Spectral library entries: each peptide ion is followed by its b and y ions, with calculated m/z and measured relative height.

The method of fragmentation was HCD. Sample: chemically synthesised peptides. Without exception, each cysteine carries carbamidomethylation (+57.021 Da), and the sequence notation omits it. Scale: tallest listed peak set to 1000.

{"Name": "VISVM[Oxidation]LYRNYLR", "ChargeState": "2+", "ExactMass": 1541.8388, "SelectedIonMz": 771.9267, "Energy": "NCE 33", "peaks": [[175.119,1000,"y1"],[213.160,335,"b2"],[288.203,76,"y2"],[300.192,229,"b3"],[499.283,76,"y7++"],[565.309,123,"y4"],[684.871,44,"b11++"],[1092.587,55,"b9"],[1368.734,75,"b11"]]}

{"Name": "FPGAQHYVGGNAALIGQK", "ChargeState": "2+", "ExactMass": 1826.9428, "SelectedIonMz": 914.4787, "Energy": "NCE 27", "peaks": [[147.113,189,"y1"],[245.128,56,"b2"],[275.171,184,"y2"],[302.150,43,"b3"],[332.193,1000,"y3"],[373.187,92,"b4"],[445.277,473,"y4"],[501.246,257,"b5"],[558.361,244,"y5"],[564.765,49,"b11++"],[600.283,195,"b12++"],[629.398,126,"y6"],[635.802,494,"b13++"],[638.305,355,"b6"],[664.359,175,"y13++"],[692.344,291,"b14++"],[700.435,68,"y7"],[728.389,68,"y14++"],[748.886,81,"b15++"],[763.907,110,"y15++"],[777.397,39,"b16++"],[792.418,711,"y16++"],[801.368,349,"b7"],[814.478,35,"y8"],[840.944,597,"y17++"],[871.500,113,"y9"],[900.436,395,"b8"],[928.521,556,"y10"],[957.458,70,"b9"],[1014.479,30,"b10"],[1027.589,400,"y11"],[1190.653,311,"y12"],[1199.559,79,"b12"],[1270.596,165,"b13"],[1327.712,260,"y13"],[1383.680,229,"b14"],[1455.770,37,"y14"],[1496.765,265,"b15"],[1583.829,49,"y16"]]}

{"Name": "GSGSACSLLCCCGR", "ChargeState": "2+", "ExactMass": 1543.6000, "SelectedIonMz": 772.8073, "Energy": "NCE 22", "peaks": [[175.119,57,"y1"],[232.140,169,"y2"],[360.151,68,"b5"],[392.171,55,"y3"],[520.182,200,"b6"],[552.202,485,"y4"],[593.235,112,"y9++"],[628.754,120,"y10++"],[700.781,210,"y12++"],[712.232,1000,"y5"],[720.298,150,"b8"],[744.297,70,"y13++"],[825.316,834,"y6"],[833.382,218,"b9"],[938.401,293,"y7"],[993.413,92,"b10"],[1025.432,615,"y8"],[1185.463,705,"y9"],[1256.500,108,"y10"]]}

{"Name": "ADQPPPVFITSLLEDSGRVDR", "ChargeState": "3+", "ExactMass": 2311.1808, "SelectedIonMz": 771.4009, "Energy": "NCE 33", "peaks": [[175.119,451,"y1"],[187.071,214,"b2"],[195.111,83,"y3++"],[290.146,47,"y2"],[315.130,192,"b3"],[345.188,62,"y6++"],[412.183,50,"b4"],[602.337,111,"y5"],[674.347,107,"y12++"],[689.369,120,"y6"],[730.889,98,"y13++"],[804.423,306,"y14++"],[853.957,99,"y15++"],[902.484,510,"y16++"],[951.010,900,"y17++"],[999.536,1000,"y18++"]]}

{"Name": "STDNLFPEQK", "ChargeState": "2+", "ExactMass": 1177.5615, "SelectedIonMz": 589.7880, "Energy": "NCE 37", "peaks": [[147.113,74,"y1"],[189.087,175,"b2"],[275.171,275,"y2"],[304.114,42,"b3"],[404.214,66,"y3"],[418.157,67,"b4"],[501.267,1000,"y4"],[531.241,72,"b5"],[648.335,324,"y5"],[678.309,3,"b6"],[761.419,45,"y6"],[875.462,40,"y7"],[990.489,47,"y8"]]}

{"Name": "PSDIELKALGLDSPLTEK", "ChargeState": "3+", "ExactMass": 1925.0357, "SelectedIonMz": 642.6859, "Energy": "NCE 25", "peaks": [[147.113,516,"y1"],[185.092,1000,"b2"],[276.155,170,"y2"],[300.119,695,"b3"],[377.203,252,"y3"],[392.216,91,"b7++"],[413.203,346,"b4"],[427.735,366,"b8++"],[484.277,302,"b9++"],[542.246,539,"b5"],[572.316,83,"y11++"],[587.340,440,"y5"],[626.843,266,"b12++"],[655.330,703,"b6"],[670.359,174,"b13++"],[674.372,648,"y6"],[692.906,263,"y13++"],[757.427,501,"y14++"],[783.425,248,"b7"],[789.399,857,"y7"],[813.969,222,"y15++"],[854.462,272,"b8"],[871.483,473,"y16++"],[902.483,312,"y8"],[914.999,548,"y17++"],[959.504,955,"y9"],[1072.589,218,"y10"],[1143.626,259,"y11"]]}

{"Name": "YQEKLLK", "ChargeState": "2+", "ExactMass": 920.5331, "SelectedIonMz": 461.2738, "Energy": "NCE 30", "peaks": [[147.113,674,"y1"],[260.197,202,"y2"],[292.129,418,"b2"],[373.281,134,"y3"],[379.742,74,"y6++"],[421.172,101,"b3"],[501.376,149,"y4"],[549.267,89,"b4"],[630.419,1000,"y5"],[662.351,198,"b5"],[758.477,477,"y6"],[775.435,226,"b6"]]}

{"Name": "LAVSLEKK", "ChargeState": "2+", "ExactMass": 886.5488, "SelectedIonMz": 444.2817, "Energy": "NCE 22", "peaks": [[147.113,155,"y1"],[185.128,858,"b2"],[275.208,356,"y2"],[284.197,115,"b3"],[352.221,532,"y6++"],[371.229,45,"b4"],[387.740,274,"y7++"],[517.334,72,"y4"],[604.366,612,"y5"],[613.356,121,"b6"],[703.435,1000,"y6"],[774.472,277,"y7"]]}

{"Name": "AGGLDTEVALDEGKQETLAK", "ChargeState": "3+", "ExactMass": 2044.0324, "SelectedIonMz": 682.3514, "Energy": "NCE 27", "peaks": [[129.066,123,"b2"],[147.113,103,"y1"],[186.087,139,"b3"],[218.150,32,"y2"],[299.171,119,"b4"],[331.234,24,"y3"],[414.198,86,"b5"],[502.275,27,"y9++"],[616.330,65,"y11++"],[651.849,147,"y12++"],[689.383,32,"y6"],[701.383,269,"y13++"],[765.904,232,"y14++"],[816.428,409,"y15++"],[873.941,1000,"y16++"],[930.483,125,"y17++"],[958.994,187,"y18++"],[987.505,190,"y19++"],[1003.542,46,"y9"],[1118.569,68,"y10"],[1231.653,44,"y11"],[1302.690,50,"y12"]]}

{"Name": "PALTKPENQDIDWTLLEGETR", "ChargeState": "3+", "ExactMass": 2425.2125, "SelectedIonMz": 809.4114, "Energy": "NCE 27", "peaks": [[169.097,330,"b2"],[175.119,62,"y1"],[276.167,196,"y2"],[282.181,212,"b3"],[383.229,136,"b4"],[405.209,64,"y3"],[409.224,19,"y7++"],[462.231,568,"y4"],[490.264,78,"b9++"],[511.324,205,"b5"],[547.777,711,"b10++"],[552.788,53,"y9++"],[591.273,734,"y5"],[604.320,149,"b11++"],[661.833,646,"b12++"],[704.357,1000,"y6"],[754.873,150,"b13++"],[788.386,56,"y13++"],[805.396,250,"b14++"],[817.441,793,"y7"],[851.462,37,"b8"],[861.938,86,"b15++"],[918.481,852,"b16++"],[918.489,852,"y8"],[958.455,98,"y16++"],[979.521,71,"b9"],[983.002,35,"b17++"],[1011.513,25,"b18++"],[1022.503,67,"y17++"],[1073.027,83,"y18++"],[1094.548,168,"b10"],[1104.568,307,"y9"],[1129.569,146,"y19++"],[1165.087,90,"y20++"],[1207.632,120,"b11"],[1219.595,466,"y10"],[1322.659,222,"b12"],[1332.679,84,"y11"],[1447.706,41,"y12"],[1508.738,31,"b13"]]}

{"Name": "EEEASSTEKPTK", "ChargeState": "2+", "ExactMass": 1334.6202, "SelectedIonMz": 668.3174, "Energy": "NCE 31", "peaks": [[147.113,137,"y1"],[248.160,86,"y2"],[259.092,542,"b2"],[345.213,659,"y3"],[388.135,974,"b3"],[395.719,20,"y7++"],[439.235,100,"y8++"],[459.172,485,"b4"],[473.308,250,"y4"],[474.753,173,"y9++"],[539.275,177,"y10++"],[546.204,146,"b5"],[602.351,99,"y5"],[603.796,196,"y11++"],[703.398,217,"y6"],[790.430,403,"y7"],[877.463,1000,"y8"],[948.500,730,"y9"],[1077.542,234,"y10"],[1189.522,36,"b11"],[1206.585,25,"y11"]]}

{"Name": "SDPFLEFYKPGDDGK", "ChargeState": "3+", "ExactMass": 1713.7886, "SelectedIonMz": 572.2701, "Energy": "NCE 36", "peaks": [[147.113,54,"y1"],[203.066,180,"b2"],[204.134,258,"y2"],[294.635,67,"y6++"],[319.161,133,"y3"],[434.188,34,"y4"],[491.210,99,"y5"],[513.748,76,"y9++"],[578.269,56,"y10++"],[588.262,1000,"y6"],[634.812,79,"y11++"],[708.346,64,"y12++"],[716.357,135,"y7"],[756.872,31,"y13++"],[879.421,133,"y8"],[1026.489,149,"y9"],[1155.532,103,"y10"],[1268.616,64,"y11"]]}

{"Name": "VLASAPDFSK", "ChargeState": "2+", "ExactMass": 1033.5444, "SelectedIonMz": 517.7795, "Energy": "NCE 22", "peaks": [[147.113,4,"y1"],[213.160,730,"b2"],[234.145,8,"y2"],[284.197,143,"b3"],[297.150,1,"y5++"],[332.669,5,"y6++"],[371.229,35,"b4"],[376.185,3,"y7++"],[381.213,13,"y3"],[411.703,42,"y8++"],[442.266,46,"b5"],[468.245,78,"y9++"],[496.240,4,"y4"],[539.319,1,"b6"],[593.293,170,"y5"],[654.346,1,"b7"],[664.330,76,"y6"],[751.362,246,"y7"],[801.414,2,"b8"],[822.399,1000,"y8"],[888.446,1,"b9"],[935.483,57,"y9"]]}